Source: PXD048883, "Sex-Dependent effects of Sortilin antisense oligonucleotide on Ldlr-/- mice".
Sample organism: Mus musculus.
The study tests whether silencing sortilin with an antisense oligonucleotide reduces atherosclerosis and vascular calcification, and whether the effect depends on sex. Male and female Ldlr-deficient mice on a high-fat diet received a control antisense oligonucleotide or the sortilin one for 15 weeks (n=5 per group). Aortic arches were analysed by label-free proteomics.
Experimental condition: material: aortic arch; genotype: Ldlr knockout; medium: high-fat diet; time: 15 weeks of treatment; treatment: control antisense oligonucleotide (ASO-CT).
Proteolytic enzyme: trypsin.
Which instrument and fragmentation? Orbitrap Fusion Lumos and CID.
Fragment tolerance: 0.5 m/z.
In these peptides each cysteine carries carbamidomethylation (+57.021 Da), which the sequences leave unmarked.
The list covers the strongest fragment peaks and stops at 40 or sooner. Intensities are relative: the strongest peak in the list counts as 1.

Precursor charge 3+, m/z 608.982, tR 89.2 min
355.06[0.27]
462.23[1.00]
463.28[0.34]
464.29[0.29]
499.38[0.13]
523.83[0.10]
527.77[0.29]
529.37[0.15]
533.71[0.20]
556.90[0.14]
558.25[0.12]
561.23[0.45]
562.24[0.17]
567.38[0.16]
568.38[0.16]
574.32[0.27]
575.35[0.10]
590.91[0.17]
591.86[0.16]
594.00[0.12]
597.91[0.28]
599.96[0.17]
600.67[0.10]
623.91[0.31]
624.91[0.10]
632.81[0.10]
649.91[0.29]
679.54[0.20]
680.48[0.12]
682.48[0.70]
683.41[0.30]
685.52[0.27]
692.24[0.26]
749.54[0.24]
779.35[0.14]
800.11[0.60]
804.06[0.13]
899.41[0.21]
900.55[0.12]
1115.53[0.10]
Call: FALEIPVEFSMVPM[+15.9949]AK
Chance of being right: 99%
Mods: oxidation on M14; Monoisotopic mass: 1823.9202 Da; Bonds covered: 7 of 15; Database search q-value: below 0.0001; From protein: Murinoglobulin-1 (Mug1, P28665); Location: 516-531; Protein's organism: Mus musculus; Order not fixed by the main ion series: F1-A2, L3-I5, P6-E8, P13-K16
Assigned peaks: 462.23: y4; 682.48: b12++; 561.23: y5; 463.28: y4 13C; 623.91: b11-H2O++; 574.32: b5; 692.24: y6; 899.41: b8; 562.24: y5 13C; 567.38: b10++; 779.35: y7; 804.06: y14++; 900.55: b8 13C; 558.25: b10-H2O++; 632.81: b11++; 523.83: b9++; 575.35: b5 13C; 1115.53: b10-H2O